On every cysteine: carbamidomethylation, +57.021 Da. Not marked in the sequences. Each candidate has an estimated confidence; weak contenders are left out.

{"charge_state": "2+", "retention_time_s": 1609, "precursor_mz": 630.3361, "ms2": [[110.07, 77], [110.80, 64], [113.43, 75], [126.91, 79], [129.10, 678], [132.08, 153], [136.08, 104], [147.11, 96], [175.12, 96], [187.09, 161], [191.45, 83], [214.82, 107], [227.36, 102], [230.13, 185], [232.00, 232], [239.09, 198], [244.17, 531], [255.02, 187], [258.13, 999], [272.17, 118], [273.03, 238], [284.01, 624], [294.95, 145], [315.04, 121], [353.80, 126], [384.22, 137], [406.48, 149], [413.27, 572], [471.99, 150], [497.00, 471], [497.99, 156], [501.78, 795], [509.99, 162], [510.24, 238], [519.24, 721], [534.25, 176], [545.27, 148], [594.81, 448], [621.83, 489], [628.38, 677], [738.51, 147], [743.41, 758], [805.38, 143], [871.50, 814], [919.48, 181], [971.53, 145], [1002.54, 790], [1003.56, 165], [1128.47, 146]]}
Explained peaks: 147.11 y(1) +K; 244.17 y(2) +P; 628.38 y(5) +ERV; 743.41 y(6) +D; 871.50 y(7) +K; 1002.54 y(8) +M; 501.78 y(8)++; 594.81 y(9)++ +W; 258.13 b(2) +AW; 129.10 y(1)-H2O; 230.13 a(2); 621.83 prec-NH3++
ID: AWMKDERVPK
Probability: 0.99
Could also be: none in contention
Elemental formula: C56H90N16O15S
Theoretical neutral mass: 1258.6492 Da
Intensity explained: 51%
Protein: Aldehyde dehydrogenase family 3 member B1 (ALDH3B1, P43353)
Protein positions: 80-89
Precursor neutral mass: 1258.658 Da

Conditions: Biological source: Homo sapiens. Proteolysis was carried out with trypsin. Method used for fragmentation: HCD.